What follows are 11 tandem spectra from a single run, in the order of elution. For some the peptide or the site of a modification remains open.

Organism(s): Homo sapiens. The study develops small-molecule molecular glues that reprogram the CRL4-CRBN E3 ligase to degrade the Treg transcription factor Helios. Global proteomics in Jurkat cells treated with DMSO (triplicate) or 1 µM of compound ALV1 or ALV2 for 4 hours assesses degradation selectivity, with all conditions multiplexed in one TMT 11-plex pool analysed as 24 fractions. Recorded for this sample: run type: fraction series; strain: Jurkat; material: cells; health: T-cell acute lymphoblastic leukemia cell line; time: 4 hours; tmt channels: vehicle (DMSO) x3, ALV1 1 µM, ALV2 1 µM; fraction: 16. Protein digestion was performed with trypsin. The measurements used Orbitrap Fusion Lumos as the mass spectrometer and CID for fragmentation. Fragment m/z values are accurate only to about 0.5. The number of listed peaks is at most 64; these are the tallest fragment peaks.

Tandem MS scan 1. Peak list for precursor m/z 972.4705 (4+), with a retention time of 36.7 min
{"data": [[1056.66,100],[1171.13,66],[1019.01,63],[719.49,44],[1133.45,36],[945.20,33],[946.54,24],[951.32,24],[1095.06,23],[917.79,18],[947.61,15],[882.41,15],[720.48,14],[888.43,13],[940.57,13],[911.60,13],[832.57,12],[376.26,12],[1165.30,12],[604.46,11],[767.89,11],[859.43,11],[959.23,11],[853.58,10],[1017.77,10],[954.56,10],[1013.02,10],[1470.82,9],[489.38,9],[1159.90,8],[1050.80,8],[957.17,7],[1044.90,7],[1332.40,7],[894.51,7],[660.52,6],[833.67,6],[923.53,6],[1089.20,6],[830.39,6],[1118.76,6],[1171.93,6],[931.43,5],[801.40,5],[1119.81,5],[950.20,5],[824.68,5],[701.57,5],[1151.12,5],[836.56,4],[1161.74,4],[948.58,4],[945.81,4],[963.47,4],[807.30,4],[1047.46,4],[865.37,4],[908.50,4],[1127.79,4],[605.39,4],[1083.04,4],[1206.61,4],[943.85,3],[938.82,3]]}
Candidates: {"[TMT6plex]-EQHQHSDLDSNQTHSSGTVTSSSSTANIDDLK[TMT6plex] picked at isotope +2": "98%"}
Assigned peaks: y1 = 376.26, y2 = 489.38, y3 = 604.46, y3 13C = 605.39, b9^2+ = 660.52, y4 = 719.49, y4 13C = 720.48, y5 = 832.57, y5 13C = 833.67, y6 = 946.54, y6 13C = 947.61, y7 = 1017.77, y8 = 1118.76, y8 13C = 1119.81, b19^2+ = 1159.90

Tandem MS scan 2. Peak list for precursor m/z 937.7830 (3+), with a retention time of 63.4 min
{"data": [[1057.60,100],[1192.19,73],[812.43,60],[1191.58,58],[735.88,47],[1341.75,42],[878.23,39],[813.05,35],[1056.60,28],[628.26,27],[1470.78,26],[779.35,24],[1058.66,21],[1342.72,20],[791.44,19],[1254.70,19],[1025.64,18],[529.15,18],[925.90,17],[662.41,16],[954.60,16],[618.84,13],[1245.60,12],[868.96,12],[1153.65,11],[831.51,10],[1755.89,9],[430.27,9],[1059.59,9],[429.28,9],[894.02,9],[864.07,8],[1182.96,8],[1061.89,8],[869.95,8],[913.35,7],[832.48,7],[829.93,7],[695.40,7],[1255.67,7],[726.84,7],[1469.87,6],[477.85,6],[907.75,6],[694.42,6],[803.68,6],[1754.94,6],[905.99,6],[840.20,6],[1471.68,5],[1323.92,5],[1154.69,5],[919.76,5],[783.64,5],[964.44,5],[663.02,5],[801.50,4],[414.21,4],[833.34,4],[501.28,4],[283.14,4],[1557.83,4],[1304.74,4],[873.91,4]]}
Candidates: {"[TMT6plex]-QQAAYYAQTSPQGMPQHPPAPQ[Deamidated]GQ": "50%", "[TMT6plex]-QQAAYYAQTSPQGMPQ[Deamidated]HPPAPQGQ": "25%", "[TMT6plex]-QQAAYYAQTSPQGMPQHPPAPQGQ[Deamidated]": "20%"}
Assigned peaks (top candidate): y4 = 430.27, b6^2+ = 477.85, y5 = 501.28, y7 = 695.40, y14^2+ = 735.88, y15^2+ = 779.35, b5 = 791.44, b13-H2O^2+ = 803.68, b13^2+ = 812.43, y16^2+ = 829.93, b14-H2O^2+ = 868.96, b14^2+ = 878.23, y17^2+ = 894.02, b6 = 954.60, b7 = 1025.64, y10 = 1057.60, y10 13C = 1058.66, b8 = 1153.65, b20-H2O^2+ or b20-NH3^2+ = 1182.96, b20^2+ = 1191.58, y12 = 1245.60, b9 = 1254.70, b9 13C = 1255.67, b22^2+ = 1304.74, b10 = 1341.75, b10 13C = 1342.72, y14 = 1470.78, y14 13C = 1471.68, y15 = 1557.83, b14 = 1754.94

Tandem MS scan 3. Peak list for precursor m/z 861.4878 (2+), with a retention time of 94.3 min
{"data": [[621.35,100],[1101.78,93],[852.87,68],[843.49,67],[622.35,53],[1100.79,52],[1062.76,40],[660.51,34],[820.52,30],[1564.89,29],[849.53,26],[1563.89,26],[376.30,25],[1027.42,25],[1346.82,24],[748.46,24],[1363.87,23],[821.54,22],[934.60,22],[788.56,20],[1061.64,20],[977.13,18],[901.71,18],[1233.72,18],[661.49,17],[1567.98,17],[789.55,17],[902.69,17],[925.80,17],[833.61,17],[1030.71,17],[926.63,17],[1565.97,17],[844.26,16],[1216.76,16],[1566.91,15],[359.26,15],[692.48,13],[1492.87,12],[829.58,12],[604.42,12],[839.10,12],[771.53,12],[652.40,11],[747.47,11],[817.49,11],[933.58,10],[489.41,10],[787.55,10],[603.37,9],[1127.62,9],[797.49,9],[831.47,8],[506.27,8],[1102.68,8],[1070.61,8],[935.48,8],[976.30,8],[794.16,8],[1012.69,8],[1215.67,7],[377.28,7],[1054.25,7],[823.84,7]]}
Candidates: {"[TMT6plex]-EFDAQLQGNLK[TMT6plex] picked at isotope +1": "70%", "[TMT6plex]-EFDAQLQGN[Deamidated]LK[TMT6plex]": "15%", "[TMT6plex]-EFDAQ[Deamidated]LQGNLK[TMT6plex]": "10%"}
Assigned peaks (top candidate): b1 = 359.26, y1 = 376.30, y1 13C = 377.28, y2 = 489.41, b2 = 506.27, b3-H2O = 603.37, b3 = 621.35, b3 13C = 622.35, y4 = 660.51, y4 13C = 661.49, b4 = 692.48, y5-NH3 = 771.53, y5 = 788.56, b5 = 820.52, precursor-NH3^2+ = 852.87, y6 = 901.71, b6 = 933.58, y7-NH3 = 1012.69, b7 = 1061.64, y8 = 1100.79

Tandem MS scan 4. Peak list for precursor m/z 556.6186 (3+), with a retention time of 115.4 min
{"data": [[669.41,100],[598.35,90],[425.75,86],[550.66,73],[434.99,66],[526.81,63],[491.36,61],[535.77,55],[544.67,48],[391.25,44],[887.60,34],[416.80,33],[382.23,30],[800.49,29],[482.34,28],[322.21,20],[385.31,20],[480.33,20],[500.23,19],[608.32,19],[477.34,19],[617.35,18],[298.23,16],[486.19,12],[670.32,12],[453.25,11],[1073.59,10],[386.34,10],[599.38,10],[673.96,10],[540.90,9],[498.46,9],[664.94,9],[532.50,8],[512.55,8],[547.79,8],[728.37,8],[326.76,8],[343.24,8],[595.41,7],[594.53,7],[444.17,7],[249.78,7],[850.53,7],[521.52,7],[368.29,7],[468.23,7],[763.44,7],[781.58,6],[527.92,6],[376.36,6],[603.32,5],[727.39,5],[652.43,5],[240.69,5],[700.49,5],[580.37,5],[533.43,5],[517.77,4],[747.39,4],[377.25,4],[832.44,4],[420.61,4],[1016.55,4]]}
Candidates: {"[TMT6plex]-IHN[Deamidated]GESMAYLFR": "99%"}
Assigned peaks: b2^2+ = 240.69, b3^2+ = 298.23, y2 = 322.21, b4^2+ = 326.76, b1 = 343.24, b5^2+ = 391.25, b6-H2O^2+ = 425.75, b6^2+ = 434.99, y7^2+ = 444.17, b2 = 480.33, b7-H2O^2+ = 491.36, b8-H2O^2+ = 526.81, b8^2+ = 535.77, precursor-H2O^3+ = 550.66, y4-H2O = 580.37, b3 = 595.41, y4 = 598.35, y4 13C = 599.38, b9-H2O^2+ = 608.32, b9^2+ = 617.35, b10-H2O^2+ = 664.94, y5 = 669.41, y5 13C = 670.32, b10^2+ = 673.96, b11^2+ = 747.39, b5-H2O = 763.44, y6 = 800.49, b6-H2O = 850.53, y7 = 887.60, y8 = 1016.55, y9 = 1073.59

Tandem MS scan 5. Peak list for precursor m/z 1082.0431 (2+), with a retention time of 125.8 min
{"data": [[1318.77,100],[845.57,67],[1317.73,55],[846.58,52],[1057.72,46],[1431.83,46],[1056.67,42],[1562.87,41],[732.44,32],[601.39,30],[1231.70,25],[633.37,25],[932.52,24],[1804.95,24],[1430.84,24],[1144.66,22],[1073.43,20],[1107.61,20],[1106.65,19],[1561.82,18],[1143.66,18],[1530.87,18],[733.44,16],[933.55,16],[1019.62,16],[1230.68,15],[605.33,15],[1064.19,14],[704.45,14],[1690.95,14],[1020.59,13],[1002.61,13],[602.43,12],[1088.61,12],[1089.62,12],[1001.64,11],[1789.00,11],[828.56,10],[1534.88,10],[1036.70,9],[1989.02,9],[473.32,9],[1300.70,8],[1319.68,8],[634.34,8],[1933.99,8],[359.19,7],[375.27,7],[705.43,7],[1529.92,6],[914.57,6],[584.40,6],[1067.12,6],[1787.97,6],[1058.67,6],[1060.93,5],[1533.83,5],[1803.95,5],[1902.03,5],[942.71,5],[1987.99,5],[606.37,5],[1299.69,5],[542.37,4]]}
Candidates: {"[TMT6plex]-ENC[Carbamidomethyl]VLSSSPNPFPEISR picked at isotope +1": "99%"}
Assigned peaks: b1 = 359.19, y3 = 375.27, b2 = 473.32, y5-NH3 = 584.40, y5 = 601.39, y5 13C = 602.43, a3 = 605.33, b3 = 633.37, b3 13C = 634.34, a4 = 704.45, b4 = 732.44, b4 13C = 733.44, y7-NH3 or b5-NH3 = 828.56, y7 or b5 = 845.57, b6-H2O = 914.57, b6 = 932.52, b6 13C = 933.55, y8-NH3 = 942.71, b7-H2O = 1001.64, b7-NH3 = 1002.61, b7 = 1019.62, b7 13C = 1020.59, y9 = 1056.67, precursor-NH3^2+ = 1073.43, b8-H2O = 1088.61, b8 = 1106.65, y10 = 1143.66, y11 = 1230.68, b10-NH3 or y12-NH3 = 1300.70, y12 = 1317.73, y13 = 1430.84, y14 = 1529.92, a12 = 1533.83, b12 = 1561.82, b14 = 1787.97, y16 = 1803.95, b16 = 1987.99

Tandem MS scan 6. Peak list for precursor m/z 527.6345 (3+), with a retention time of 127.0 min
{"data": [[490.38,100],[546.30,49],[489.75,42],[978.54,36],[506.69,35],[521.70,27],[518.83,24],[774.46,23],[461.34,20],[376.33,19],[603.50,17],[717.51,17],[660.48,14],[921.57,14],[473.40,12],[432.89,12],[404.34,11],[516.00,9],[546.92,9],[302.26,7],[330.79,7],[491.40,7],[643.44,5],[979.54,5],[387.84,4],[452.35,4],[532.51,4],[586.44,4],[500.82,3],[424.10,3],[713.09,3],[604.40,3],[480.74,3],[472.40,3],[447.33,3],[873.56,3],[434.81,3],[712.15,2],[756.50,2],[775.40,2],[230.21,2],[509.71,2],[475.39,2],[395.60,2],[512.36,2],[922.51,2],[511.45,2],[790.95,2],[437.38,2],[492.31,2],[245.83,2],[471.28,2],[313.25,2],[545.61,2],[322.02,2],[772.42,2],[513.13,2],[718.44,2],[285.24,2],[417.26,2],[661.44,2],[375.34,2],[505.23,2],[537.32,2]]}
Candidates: {"[TMT6plex]-GMEGIGFGINK[TMT6plex]": "99%"}
Assigned peaks: y3^2+ = 302.26, y4^2+ = 330.79, y1 = 376.33, b6^2+ = 387.84, y5^2+ = 404.34, y6^2+ = 432.89, b7-H2O^2+ = 452.35, b7^2+ = 461.34, y2-H2O = 472.40, y2-NH3 = 473.40, b8^2+ or y7^2+ = 489.75, y2 = 490.38, y2 13C = 491.40, precursor-H2O^3+ = 521.70, b9^2+ = 546.30, y3 = 603.50, y4-NH3 = 643.44, y4 = 660.48, y4 13C = 661.44, b5 = 717.51, b5 13C = 718.44, b6-H2O = 756.50, b6 = 774.46, b6 13C = 775.40, b7 = 921.57, b7 13C = 922.51, b8 = 978.54, b8 13C = 979.54

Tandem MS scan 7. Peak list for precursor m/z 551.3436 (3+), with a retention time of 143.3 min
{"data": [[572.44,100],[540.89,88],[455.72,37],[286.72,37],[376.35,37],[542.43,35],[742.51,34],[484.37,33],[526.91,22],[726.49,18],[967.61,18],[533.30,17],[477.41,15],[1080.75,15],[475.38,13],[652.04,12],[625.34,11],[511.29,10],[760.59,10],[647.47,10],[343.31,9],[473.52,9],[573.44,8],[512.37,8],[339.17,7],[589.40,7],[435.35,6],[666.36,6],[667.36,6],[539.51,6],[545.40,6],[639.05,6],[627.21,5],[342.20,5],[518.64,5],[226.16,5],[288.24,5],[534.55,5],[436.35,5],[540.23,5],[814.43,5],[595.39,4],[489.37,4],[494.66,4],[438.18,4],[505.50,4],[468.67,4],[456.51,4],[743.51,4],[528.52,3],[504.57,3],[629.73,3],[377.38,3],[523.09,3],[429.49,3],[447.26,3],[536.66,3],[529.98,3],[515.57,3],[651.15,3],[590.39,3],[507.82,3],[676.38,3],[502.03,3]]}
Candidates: {"[TMT6plex]-LNN[Deamidated]GIPQIPVK[TMT6plex]": "85%", "[TMT6plex]-LN[Deamidated]NGIPQIPVK[TMT6plex]": "10%"}
Assigned peaks (top candidate): y3^2+ or b3^2+ = 286.72, b1 = 343.31, y1 = 376.35, y1 13C = 377.38, y6^2+ = 455.72, y2 = 475.38, b7^2+ = 484.37, y8^2+ or b8^2+ = 540.89, y3 = 572.44, y3 13C = 573.44, b10^2+ = 639.05, b5 = 742.51, b5 13C = 743.51, b7 = 967.61, y8 or b8 = 1080.75

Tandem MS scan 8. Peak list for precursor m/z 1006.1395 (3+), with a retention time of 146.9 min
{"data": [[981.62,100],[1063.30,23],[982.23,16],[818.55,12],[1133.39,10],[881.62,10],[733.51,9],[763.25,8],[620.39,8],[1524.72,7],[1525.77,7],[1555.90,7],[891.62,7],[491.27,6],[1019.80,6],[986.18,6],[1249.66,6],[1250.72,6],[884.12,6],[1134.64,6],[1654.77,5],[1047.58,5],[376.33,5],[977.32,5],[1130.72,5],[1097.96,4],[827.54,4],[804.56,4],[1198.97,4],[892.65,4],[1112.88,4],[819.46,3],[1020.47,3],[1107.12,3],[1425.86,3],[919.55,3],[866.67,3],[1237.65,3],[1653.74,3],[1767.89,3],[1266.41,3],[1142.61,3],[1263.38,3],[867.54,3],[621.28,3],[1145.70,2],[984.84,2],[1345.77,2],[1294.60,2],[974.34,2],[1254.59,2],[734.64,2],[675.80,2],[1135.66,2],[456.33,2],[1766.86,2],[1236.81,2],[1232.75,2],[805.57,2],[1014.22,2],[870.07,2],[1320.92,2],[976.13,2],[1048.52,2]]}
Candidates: {"[TMT6plex]-NDMDITQSC[Carbamidomethyl]MVEIDNESALEDK[TMT6plex] picked at isotope +1": "85%", "[TMT6plex]-NDMDITQSC[Carbamidomethyl]MVEIDN[Deamidated]ESALEDK[TMT6plex]": "10%"}
Assigned peaks (top candidate): y1 = 376.33, y2 = 491.27, y3 = 620.39, y3 13C = 621.28, y4 = 733.51, y4 13C = 734.64, b11^2+ = 763.25, y5 = 804.56, y5 13C = 805.57, b12-H2O^2+ or b5 = 818.55, b12^2+ = 827.54, b13^2+ = 884.12, y6 = 891.62, y6 13C = 892.65, b6 = 919.55, y7 = 1020.47, b7 = 1047.58, b7 13C = 1048.52, b16^2+ = 1063.30, b18-H2O^2+ = 1133.39, y9 = 1249.66, y9 13C = 1250.72, b9 = 1294.60, y10-NH3 = 1345.77, b11 = 1524.72, b11 13C = 1525.77, b12 = 1653.74, b13 = 1766.86

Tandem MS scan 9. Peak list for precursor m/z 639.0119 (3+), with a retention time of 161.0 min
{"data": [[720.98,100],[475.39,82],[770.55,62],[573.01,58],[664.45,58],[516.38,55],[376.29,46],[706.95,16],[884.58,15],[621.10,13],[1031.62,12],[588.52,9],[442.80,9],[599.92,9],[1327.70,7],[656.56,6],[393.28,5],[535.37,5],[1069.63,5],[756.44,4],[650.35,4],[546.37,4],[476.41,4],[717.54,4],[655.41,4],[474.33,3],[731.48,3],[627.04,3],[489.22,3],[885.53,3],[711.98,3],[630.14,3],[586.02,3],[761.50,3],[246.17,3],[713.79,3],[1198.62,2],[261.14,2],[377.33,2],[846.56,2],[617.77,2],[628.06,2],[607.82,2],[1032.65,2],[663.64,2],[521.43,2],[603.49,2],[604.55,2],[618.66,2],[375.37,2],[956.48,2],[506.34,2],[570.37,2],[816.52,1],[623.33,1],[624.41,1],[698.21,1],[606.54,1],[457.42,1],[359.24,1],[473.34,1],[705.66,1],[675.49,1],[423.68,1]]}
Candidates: {"DPVSHIC[Carbamidomethyl]FIEEIVK[TMT6plex]": "90%"}
Assigned peaks: y1 = 376.29, y1 13C = 377.33, y2 = 475.39, y2 13C = 476.41, y3 = 588.52, b10^2+ = 599.92, b11-H2O^2+ = 655.41, b11^2+ = 664.45, b12-H2O^2+ = 711.98, y4 = 717.54, b12^2+ = 720.98, b13-H2O^2+ = 761.50, b13^2+ = 770.55, y5 = 846.56, b8 = 956.48, b9 = 1069.63, b10 = 1198.62, b11 = 1327.70

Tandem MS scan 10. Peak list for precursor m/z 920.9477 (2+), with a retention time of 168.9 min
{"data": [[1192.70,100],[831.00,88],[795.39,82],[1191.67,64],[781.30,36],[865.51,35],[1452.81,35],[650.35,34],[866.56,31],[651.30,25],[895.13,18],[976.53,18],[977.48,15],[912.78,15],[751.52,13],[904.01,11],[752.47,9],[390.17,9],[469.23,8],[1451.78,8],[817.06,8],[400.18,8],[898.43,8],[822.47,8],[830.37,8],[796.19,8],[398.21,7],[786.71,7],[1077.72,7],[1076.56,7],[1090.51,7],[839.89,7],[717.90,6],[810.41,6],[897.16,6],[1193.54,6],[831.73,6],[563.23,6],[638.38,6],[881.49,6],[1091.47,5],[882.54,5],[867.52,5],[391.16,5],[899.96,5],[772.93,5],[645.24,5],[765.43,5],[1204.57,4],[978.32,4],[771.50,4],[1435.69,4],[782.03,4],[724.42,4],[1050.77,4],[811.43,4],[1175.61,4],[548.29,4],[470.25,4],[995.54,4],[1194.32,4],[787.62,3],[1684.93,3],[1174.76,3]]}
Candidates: {"[TMT6plex]-FNFLNPNDPYHAY": "99%"}
Assigned peaks: y3 = 390.17, b3 = 638.38, y5 = 650.35, b4 = 751.52, y6 = 765.43, b11^2+ = 795.39, b5 = 865.51, precursor-NH3^2+ = 912.78, y8 = 976.53, b7 = 1076.56, y9 = 1090.51, y9 13C = 1091.47, b8-NH3 = 1174.76, b8 = 1191.67, b10 = 1451.78

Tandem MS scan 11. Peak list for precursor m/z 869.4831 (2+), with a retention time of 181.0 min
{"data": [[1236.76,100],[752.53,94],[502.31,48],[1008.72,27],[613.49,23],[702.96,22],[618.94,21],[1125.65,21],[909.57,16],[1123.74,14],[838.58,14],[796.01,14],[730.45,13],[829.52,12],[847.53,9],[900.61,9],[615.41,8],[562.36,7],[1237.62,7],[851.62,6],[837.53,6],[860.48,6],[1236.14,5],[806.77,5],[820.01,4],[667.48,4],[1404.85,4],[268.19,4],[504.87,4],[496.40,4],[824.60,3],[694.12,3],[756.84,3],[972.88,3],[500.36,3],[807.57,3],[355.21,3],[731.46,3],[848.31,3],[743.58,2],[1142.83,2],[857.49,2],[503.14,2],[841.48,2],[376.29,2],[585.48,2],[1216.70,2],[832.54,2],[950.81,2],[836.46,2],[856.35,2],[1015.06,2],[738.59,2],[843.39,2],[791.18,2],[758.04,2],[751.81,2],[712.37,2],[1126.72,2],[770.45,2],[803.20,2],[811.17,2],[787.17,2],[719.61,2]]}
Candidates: {"[TMT6plex]-GVNLPGAAVDLPAVSE": "99%"}
Assigned peaks: b3 = 500.36, y5 = 502.31, y5 13C = 503.14, a4 = 585.48, b4 = 613.49, y6 = 615.41, y7 = 730.45, y7 13C = 731.46, y8 = 829.52, b7 = 838.58, precursor-H2O^2+ = 860.48, y9 = 900.61, b8 = 909.57, b9 = 1008.72, b10 = 1123.74, y12 = 1125.65, y12 13C = 1126.72, b11 = 1236.76, b11 13C = 1237.62, b13 = 1404.85